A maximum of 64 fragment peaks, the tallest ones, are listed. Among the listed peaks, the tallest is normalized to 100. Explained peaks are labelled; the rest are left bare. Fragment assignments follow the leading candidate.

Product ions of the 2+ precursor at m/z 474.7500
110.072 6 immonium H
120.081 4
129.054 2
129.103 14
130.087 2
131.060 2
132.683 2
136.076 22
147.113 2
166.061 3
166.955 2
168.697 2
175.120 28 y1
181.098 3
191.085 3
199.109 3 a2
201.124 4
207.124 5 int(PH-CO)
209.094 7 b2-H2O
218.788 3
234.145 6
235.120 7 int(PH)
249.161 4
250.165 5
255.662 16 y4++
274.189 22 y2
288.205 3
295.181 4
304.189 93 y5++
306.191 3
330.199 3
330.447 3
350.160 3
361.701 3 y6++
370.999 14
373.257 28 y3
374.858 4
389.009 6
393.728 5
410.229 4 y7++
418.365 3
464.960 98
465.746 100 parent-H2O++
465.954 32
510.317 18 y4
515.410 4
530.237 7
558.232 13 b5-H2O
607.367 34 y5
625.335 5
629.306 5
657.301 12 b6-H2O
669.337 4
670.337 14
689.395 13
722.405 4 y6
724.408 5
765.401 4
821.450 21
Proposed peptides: {"EPDPHVVR": "99%"}
Mods: none
Elemental formula: C41H65N13O13
Calculated mass: 947.4825 Da
Error: +3.1 ppm
Intensity explained: 54%
Backbone bonds with an ion: 7 of 7
Source protein: Heterogeneous nuclear ribonucleoprotein U-like protein 1 (HNRNPUL1, Q9BUJ2)
Protein's organism: Homo sapiens

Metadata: Organism(s): Homo sapiens. Spectra were acquired by HCD fragmentation.